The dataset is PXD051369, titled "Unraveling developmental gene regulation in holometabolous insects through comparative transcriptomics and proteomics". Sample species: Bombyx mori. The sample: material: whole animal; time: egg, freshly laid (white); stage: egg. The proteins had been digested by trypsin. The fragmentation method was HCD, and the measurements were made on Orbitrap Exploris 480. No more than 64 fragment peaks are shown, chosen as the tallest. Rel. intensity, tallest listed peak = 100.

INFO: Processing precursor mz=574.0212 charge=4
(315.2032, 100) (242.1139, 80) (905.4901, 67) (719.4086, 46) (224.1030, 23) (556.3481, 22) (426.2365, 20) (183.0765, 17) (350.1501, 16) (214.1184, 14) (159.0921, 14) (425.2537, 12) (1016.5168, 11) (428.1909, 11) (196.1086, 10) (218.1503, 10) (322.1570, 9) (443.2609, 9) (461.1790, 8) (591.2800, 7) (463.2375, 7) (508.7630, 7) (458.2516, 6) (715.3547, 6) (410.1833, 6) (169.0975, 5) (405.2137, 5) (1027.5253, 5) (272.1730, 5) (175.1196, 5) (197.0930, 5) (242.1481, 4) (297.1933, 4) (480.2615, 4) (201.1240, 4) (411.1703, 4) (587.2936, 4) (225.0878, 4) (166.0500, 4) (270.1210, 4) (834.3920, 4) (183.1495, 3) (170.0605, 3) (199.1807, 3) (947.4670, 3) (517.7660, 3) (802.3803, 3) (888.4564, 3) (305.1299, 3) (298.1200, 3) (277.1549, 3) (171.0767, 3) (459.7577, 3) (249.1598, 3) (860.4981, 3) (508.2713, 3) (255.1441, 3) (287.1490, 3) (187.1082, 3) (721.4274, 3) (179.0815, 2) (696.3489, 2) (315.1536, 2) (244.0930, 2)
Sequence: SHVHMELISVDQDSGAEWPR, 0.90
Modified residues: none
Calculated monoisotopic mass: 2292.0593 Da
Error: -1.6 ppm
Intensity explained: 10%
Bond coverage: 9 of 19
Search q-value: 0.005
Neutral mass: 2292.056 Da
Specificity: one end was not made by the enzyme
Marked peaks:
(315.2032, 100)[?] (242.1139, 80)[?] (905.4901, 67)[?] (719.4086, 46)[?] (224.1030, 23)[?] (556.3481, 22)[?] (426.2365, 20)[?] (183.0765, 17)[?] (350.1501, 16)[?] (214.1184, 14)[?] (159.0921, 14)[imm. W] (425.2537, 12)[?] (1016.5168, 11)[b9-H2O] (428.1909, 11)[?] (196.1086, 10)[?] (218.1503, 10)[?] (322.1570, 9)[?] (443.2609, 9)[?] (461.1790, 8)[?] (591.2800, 7)[?] (463.2375, 7)[?] (508.7630, 7)[?] (458.2516, 6)[y3] (715.3547, 6)[y6] (410.1833, 6)[?] (169.0975, 5)[?] (405.2137, 5)[?] (1027.5253, 5)[?] (272.1730, 5)[y2] (175.1196, 5)[y1] (197.0930, 5)[?] (242.1481, 4)[?] (297.1933, 4)[?] (480.2615, 4)[?] (201.1240, 4)[?] (411.1703, 4)[?] (587.2936, 4)[y4] (225.0878, 4)[?] (166.0500, 4)[?] (270.1210, 4)[?] (834.3920, 4)[b7] (183.1495, 3)[?] (170.0605, 3)[?] (199.1807, 3)[?] (947.4670, 3)[b8] (517.7660, 3)[b9++] (802.3803, 3)[y7] (888.4564, 3)[?] (305.1299, 3)[?] (298.1200, 3)[?] (277.1549, 3)[?] (171.0767, 3)[?] (459.7577, 3)[?] (249.1598, 3)[?] (860.4981, 3)[?] (508.2713, 3)[?] (255.1441, 3)[y2-NH3] (287.1490, 3)[?] (187.1082, 3)[?] (721.4274, 3)[?] (179.0815, 2)[?] (696.3489, 2)[?] (315.1536, 2)[?] (244.0930, 2)[?]